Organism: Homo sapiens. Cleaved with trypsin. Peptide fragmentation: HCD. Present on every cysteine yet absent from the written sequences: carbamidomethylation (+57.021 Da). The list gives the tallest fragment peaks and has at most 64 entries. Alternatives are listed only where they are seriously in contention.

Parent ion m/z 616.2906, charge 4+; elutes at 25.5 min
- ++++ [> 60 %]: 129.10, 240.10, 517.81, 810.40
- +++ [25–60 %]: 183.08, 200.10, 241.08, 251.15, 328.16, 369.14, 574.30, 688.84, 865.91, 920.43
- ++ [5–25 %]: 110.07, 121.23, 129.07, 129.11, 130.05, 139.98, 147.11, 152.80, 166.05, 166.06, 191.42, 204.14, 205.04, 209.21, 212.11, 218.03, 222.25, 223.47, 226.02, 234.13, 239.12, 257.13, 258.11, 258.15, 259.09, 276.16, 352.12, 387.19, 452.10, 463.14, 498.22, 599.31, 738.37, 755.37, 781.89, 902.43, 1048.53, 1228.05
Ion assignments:
147.11: y1 +K
276.16: y2 +E
920.43: y7
1048.53: y8 +K
574.30: y9²⁺ +V
688.84: y11²⁺ +ND
738.37: y12²⁺ +V
781.89: y13²⁺ +S
810.40: y14²⁺ +G
200.10: b2 +AQ
328.16: b3 +Q
129.10: y1-H2O
258.15: y2-H2O
387.19: y3-H2O
865.91: y15-NH3²⁺
183.08: b2-NH3
Candidate sequences:
* AQQQEEQGSVNDVKEEEKEEK selected as M+1, 90%
Modified residues: none
Calculated monoisotopic mass: 2460.1252 Da
Intensity explained: 47%
Source protein: Ribosomal biogenesis protein LAS1L (LAS1L, Q9Y4W2)
Residues: 552-572